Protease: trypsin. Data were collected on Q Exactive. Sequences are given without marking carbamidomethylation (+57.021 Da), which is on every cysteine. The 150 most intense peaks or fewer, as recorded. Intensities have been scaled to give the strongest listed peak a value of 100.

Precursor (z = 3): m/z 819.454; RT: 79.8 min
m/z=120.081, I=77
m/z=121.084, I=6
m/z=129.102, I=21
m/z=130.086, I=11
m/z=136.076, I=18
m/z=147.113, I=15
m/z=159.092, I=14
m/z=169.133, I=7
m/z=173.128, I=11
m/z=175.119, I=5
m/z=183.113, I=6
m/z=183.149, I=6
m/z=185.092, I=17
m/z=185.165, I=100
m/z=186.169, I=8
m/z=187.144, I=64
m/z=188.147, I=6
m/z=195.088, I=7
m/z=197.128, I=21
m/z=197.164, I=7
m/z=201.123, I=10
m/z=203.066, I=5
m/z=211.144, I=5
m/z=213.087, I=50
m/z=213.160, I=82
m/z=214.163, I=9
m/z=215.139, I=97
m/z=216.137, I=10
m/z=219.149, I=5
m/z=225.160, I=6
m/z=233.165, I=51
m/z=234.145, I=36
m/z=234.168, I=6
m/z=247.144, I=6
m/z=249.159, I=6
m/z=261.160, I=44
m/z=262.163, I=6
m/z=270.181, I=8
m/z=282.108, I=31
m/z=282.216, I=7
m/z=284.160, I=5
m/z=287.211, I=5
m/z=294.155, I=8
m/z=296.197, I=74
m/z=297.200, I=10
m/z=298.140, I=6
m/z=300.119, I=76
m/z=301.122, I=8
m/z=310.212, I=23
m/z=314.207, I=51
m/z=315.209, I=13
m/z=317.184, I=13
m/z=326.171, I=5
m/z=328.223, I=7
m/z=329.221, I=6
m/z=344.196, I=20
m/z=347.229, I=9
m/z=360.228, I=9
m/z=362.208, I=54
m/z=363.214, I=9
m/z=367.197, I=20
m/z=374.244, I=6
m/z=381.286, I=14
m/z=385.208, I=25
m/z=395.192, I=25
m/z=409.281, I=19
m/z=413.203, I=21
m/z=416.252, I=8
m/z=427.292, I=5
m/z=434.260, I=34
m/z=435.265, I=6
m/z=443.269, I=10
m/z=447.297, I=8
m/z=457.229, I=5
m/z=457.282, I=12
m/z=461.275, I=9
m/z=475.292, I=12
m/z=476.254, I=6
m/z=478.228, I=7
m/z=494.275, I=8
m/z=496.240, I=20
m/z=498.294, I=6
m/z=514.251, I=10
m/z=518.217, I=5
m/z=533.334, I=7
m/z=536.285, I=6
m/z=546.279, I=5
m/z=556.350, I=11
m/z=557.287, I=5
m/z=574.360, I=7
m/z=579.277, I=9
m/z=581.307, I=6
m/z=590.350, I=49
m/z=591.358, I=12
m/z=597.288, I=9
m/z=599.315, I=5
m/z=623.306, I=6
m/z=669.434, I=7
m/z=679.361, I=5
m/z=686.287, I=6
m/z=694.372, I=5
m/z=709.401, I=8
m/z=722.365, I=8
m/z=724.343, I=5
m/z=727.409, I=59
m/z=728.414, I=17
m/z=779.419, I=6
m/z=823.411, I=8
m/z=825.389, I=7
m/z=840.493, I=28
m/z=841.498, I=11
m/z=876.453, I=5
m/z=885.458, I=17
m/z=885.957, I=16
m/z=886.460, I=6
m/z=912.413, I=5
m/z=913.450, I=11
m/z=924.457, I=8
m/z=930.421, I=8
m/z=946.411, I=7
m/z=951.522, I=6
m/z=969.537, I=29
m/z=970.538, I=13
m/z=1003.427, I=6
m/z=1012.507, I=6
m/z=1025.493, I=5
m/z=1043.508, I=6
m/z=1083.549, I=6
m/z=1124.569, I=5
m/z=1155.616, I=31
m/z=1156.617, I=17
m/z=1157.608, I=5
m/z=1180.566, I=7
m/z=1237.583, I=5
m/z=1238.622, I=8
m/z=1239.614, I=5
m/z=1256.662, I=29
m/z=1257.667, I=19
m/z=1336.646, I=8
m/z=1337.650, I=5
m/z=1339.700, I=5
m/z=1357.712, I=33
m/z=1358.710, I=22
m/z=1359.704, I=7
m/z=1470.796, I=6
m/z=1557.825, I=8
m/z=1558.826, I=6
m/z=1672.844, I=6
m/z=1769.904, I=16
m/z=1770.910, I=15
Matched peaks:
- 147.113: y1
- 234.145: y2
- 347.229: y3
- 434.260: y4
- 533.334: y5
- 590.350: y6
- 727.409: y7
- 840.493: y8
- 969.537: y9
- 1155.616: y10
- 1256.662: y11
- 1357.712: y12
- 679.361: y12^2
- 1470.796: y13
- 1557.825: y14
- 779.419: y14^2
- 1672.844: y15
- 1769.904: y16
- 885.458: y16^2
- 213.160: b2
- 314.207: b3
- 427.292: b4
- 574.360: b5
- 129.102: y1-H2O
- 130.086: y1-NH3
- 216.137: y2-H2O
- 329.221: y3-H2O
- 416.252: y4-H2O
- 709.401: y7-H2O
- 951.522: y9-H2O
- 1339.700: y12-H2O
- 876.453: y16-H2O^2
- 296.197: b3-H2O
- 409.281: b4-H2O
- 556.350: b5-H2O
- 669.434: b6-H2O
- 185.165: a2
- 173.128: int. SL-CO
- 183.113: int. SL-H2O
- 183.149: int. LP-CO
- 185.092: int. PD-CO
- 187.144: int. LT-CO
- 195.088: int. HG
- 197.128: int. LT-H2O
- 201.123: int. SL
- 203.066: int. DS
- 211.144: int. LP
- 213.087: int. PD
- 215.139: int. LT
- 233.165: int. LF-CO
- 261.160: int. LF
- 282.108: int. PDS-H2O
- 294.155: int. HGV
- 300.119: int. PDS
- 310.212: int. LTL-H2O
- 326.171: int. LPD
- 328.223: int. LTL
- 344.196: int. TLF-H2O
- 362.208: int. TLF
- 374.244: int. LFL
- 413.203: int. LPDS
- 475.292: int. LTLF
- 514.251: int. PDSLT
- 120.081: Imm-F
- 159.092: Imm-W
- 121.084: Imm-F M+1
- 186.169: a2 M+1
- 188.147: int. LT-CO M+1
- 214.163: b2 M+1
- 234.168: int. LF-CO M+1
- 262.163: int. LF M+1
- 297.200: b3-H2O M+1
- 301.122: int. PDS M+1
- 315.209: b3 M+1
- 363.214: int. TLF M+1
- 435.265: y4 M+1
- 591.358: y6 M+1
- 728.414: y7 M+1
- 841.498: y8 M+1
- 885.957: y16^2 M+1
- 886.460: y16^2 M+2
- 970.538: y9 M+1
- 1156.617: y10 M+1
- 1257.667: y11 M+1
- 1358.710: y12 M+1
- 1359.704: y12 M+2
- 1558.826: y14 M+1
- 1770.910: y16 M+1
Top hit: VLTLFLPDSLTTWEIHGVSLSK (99%)
Modifications: none | Monoisotopic mass: 2455.3363 Da | Share of listed intensity explained: 79% | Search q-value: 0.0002 | Measured neutral mass: 2455.340 Da | Order not shown by the fragments: V1-L2